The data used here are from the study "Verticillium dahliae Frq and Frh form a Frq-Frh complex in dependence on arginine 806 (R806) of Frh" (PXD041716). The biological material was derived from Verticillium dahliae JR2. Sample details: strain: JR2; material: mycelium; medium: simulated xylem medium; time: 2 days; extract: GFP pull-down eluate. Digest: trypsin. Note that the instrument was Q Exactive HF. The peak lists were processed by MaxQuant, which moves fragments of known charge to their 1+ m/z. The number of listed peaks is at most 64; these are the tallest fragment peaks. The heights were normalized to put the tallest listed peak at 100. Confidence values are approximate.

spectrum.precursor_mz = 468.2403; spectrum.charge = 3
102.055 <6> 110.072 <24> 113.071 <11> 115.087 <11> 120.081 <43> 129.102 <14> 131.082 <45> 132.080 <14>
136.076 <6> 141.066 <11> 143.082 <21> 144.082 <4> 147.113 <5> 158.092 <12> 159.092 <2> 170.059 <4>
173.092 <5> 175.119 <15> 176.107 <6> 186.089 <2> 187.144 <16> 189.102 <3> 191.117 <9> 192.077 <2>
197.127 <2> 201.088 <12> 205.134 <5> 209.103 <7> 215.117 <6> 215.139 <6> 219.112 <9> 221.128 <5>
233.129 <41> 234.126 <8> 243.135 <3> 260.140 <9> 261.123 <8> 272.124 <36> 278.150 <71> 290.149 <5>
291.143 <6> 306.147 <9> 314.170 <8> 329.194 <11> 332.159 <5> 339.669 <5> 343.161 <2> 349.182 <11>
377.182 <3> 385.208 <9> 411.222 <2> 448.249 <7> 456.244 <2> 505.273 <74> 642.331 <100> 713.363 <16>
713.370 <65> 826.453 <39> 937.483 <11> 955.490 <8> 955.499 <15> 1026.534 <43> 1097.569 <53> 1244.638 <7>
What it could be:
#1 [Carbamidomethyl]-TFAAEIAHGVSSR 0.55
Fragment matches: [(102.06, "imm. E"), (110.07, "imm. H"), (115.09, "int AA-CO"), (120.08, "imm. F"), (131.08, "a(1)"), (143.08, "int AA"), (158.09, "y(1)-NH3"), (173.09, "int AE-CO"), (175.12, "y(1)"), (191.12, "int FA-CO"), (201.09, "int AE"), (209.10, "int AH"), (215.14, "int EI-CO"), (219.11, "int FA"), (243.14, "int EI"), (272.12, "int AAE"), (278.15, "a(2)"), (290.15, "int FAA"), (306.15, "b(2)"), (314.17, "int AEI"), (332.16, "y(3)-NH3"), (349.18, "y(3)"), (377.18, "b(3)"), (385.21, "int AAEI"), (448.25, "y(4)"), (505.27, "y(5)"), (642.33, "y(6)"), (713.37, "y(7)"), (826.45, "y(8)"), (937.48, "y(9)-H2O"), (955.50, "y(9)"), (1026.53, "y(10)"), (1097.57, "y(11)"), (1244.64, "y(12)")]